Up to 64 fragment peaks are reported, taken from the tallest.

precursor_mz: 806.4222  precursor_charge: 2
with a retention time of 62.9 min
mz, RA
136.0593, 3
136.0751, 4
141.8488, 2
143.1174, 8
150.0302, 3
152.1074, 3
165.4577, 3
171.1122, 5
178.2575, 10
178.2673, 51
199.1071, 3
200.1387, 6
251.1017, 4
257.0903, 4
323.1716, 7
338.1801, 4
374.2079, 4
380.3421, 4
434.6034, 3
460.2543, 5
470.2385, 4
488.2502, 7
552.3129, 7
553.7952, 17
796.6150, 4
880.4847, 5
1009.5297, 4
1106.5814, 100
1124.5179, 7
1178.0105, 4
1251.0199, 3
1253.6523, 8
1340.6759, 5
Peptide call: GLTSFPENTIITYR
Chance of being right: 0.99
Chemical formula: C73H114N18O23 | Precursor error: -0.4 ppm | Bonds covered: 8 of 13 | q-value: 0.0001 | Precursor neutral mass: 1610.830 Da | Order not shown by the fragments: G1-L2, N8-I10, I11-T12, Y13-R14
Matched peaks:
y2 +YR: 338.1801
y4 +IT: 552.3129
y7 +NTI: 880.4847
y8 +E: 1009.5297
y9 +P: 1106.5814
y9²⁺: 553.7952
y10 +F: 1253.6523
y11 +S: 1340.6759
b2 +GL: 171.1122
b5-H2O: 488.2502
a2: 143.1174
immonium Y: 136.0751

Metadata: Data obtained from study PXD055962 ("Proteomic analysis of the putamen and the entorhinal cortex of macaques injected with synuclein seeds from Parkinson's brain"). Sample conditions: organism: Papio (baboon). The peptides come from proteins digested with trypsin. Tandem mass spectra were obtained on Orbitrap Fusion Lumos by means of HCD fragmentation.